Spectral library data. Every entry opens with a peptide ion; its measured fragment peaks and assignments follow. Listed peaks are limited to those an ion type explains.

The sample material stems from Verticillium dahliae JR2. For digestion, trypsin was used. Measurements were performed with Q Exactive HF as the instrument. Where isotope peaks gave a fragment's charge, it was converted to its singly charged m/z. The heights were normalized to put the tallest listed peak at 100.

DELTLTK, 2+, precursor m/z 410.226
74.061	3	imm T
84.045	10	imm E-H2O
84.081	13	imm K-NH3
86.097	49	imm L/I
88.040	19	a1
102.056	15	imm E
129.103	22	y1-H2O
130.087	19	y1-NH3
147.113	27	y1
187.144	10	internal LT-CO
197.128	7	internal LT-H2O
215.139	14	internal LT
217.082	100	a2
222.645	2	y4-H2O(2+)
230.150	10	y2-H2O
245.077	58	b2
248.161	55	y2
316.186	2	internal TLT
343.235	2	y3-H2O
361.245	25	y3
429.269	2	internal LTLT
444.279	2	y4-H2O
462.293	40	y4
557.367	11	y5-H2O
575.378	53	y5
Certainty: firm, 99%

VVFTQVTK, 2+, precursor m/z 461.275
72.081	70	imm V
84.081	2	imm K-NH3
101.071	7	imm Q
120.081	16	imm F
129.103	5	y1-H2O
130.086	2	y1-NH3
147.113	6	y1
171.149	100	a2
199.144	28	b2
219.151	3	internal VF-CO
230.114	6	internal TQ
230.151	2	y2-H2O
231.113	2	internal FT-H2O
247.144	3	internal VF
248.161	13	y2
249.123	3	internal FT
329.184	2	internal TQV
347.230	10	y3
359.171	9	internal FTQ-H2O
377.181	12	internal FTQ
475.284	3	y4
576.336	14	y5
705.392	2	y6-H2O
723.403	51	y6
Certainty: firm, 99%

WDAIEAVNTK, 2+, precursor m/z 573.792
84.045	6	imm E-H2O
84.081	21	imm K-NH3
86.097	76	imm L/I
102.055	5	imm E
129.102	30	y1-H2O
130.086	14	y1-NH3
143.119	9	internal AV-CO
147.112	22	y1
157.133	15	internal AI-CO
159.092	100	imm W
171.113	5	internal AV
185.128	5	internal AI
201.086	4	internal EA
215.139	15	internal IE-CO
216.098	4	internal NT
230.150	6	y2-H2O
243.136	4	internal IE
248.160	19	y2
274.120	4	a2
300.157	4	internal DAI
302.112	43	b2
314.171	11	internal AIE
345.175	7	y3-NH3
362.203	39	y3
373.151	38	b3
414.198	4	internal EAVN
461.269	15	y4
532.311	28	y5
643.345	12	y6-H2O
661.355	33	y6
774.435	25	y7
845.471	37	y8
960.506	26	y9
Certainty: firm, 99%